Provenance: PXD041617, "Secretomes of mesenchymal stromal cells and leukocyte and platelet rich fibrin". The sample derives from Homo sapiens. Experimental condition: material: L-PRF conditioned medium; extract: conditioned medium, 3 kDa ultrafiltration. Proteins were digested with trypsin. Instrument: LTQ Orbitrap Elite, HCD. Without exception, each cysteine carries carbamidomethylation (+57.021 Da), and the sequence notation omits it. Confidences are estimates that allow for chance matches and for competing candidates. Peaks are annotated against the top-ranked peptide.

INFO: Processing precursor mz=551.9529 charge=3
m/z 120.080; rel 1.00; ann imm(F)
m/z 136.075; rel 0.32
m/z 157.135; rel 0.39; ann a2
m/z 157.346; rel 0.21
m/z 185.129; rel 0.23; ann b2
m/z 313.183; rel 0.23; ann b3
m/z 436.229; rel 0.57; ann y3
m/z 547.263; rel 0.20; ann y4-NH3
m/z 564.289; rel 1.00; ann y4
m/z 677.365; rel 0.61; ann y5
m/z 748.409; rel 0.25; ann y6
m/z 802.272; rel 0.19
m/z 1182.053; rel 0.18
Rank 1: ALQVMTDFAIQFNR
Confidence in the match: probable, 90%
Chemical formula: C74H116N20O21S
Calculated mass: 1652.8345 Da
Error: +1.5 ppm
Cleavages seen: 6 of 13
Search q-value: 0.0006
From protein: AP-1 complex subunit beta-1 (AP1B1, Q10567)
Location: 755-768
Order not fixed by the main ion series: A1-L2, V4-F8, F12-R14